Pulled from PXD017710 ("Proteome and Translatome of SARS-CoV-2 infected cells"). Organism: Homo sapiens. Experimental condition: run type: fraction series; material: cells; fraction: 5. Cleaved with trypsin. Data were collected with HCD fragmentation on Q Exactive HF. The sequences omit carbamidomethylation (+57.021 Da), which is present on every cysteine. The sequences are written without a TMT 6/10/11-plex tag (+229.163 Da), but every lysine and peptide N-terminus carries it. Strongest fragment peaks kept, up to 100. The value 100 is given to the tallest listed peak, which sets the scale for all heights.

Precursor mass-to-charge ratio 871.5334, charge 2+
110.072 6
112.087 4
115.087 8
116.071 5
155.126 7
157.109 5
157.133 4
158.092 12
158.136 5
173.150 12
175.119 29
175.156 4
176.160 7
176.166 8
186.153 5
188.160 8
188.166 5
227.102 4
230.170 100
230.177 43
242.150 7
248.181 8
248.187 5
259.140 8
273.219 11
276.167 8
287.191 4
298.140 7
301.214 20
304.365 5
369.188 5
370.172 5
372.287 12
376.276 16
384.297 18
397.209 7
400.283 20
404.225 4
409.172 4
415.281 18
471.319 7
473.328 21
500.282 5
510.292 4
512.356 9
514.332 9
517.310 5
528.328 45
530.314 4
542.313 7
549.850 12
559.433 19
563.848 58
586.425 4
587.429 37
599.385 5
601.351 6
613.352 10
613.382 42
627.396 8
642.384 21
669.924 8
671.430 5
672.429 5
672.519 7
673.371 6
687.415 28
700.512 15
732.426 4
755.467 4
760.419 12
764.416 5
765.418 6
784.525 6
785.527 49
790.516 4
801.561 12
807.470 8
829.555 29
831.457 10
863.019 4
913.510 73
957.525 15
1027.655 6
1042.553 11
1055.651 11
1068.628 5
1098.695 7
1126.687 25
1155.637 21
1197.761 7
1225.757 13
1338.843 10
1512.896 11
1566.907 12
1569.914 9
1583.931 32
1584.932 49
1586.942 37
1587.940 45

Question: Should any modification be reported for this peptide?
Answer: No, none.

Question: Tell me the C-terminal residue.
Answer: R (arginine).

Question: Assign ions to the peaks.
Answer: immonium R-17 (112.087); y1-18 (157.109); y1-17 (158.092); y1 (175.119); intact tag (230.170); y2-17 (259.140); y2 (276.167); internal PEA (298.140); internal PEAV (397.209); y3 (404.225); y4-17 (500.282); internal PEAVL (510.292); y4 (517.310); b5^2 (528.328); a1 (559.433); b6^2 (563.848); b1 (587.429); b7^2 (613.382); b8^2 (669.924); a2 (672.519); y6 (687.415); b2 (700.512); a3 (801.561); b3 (829.555); prec-17^2 (863.019); y8 (913.510); a5 (1027.655); y9 (1042.553); b5 (1055.651); a6 (1098.695); b6 (1126.687); y10 (1155.637); a7 (1197.761); b7 (1225.757); b8 (1338.843)

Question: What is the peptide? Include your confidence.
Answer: KIEPEAVLQTR (99%)

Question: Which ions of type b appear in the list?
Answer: b1, b2, b3, b5, b6, b7 and b8.

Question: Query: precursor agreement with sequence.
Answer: Error in ppm: +1.1 (calculated m/z 871.5325).

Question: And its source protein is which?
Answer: Band 4.1-like protein 1 (EPB41L1, Q9H4G0), residues 710 to 720.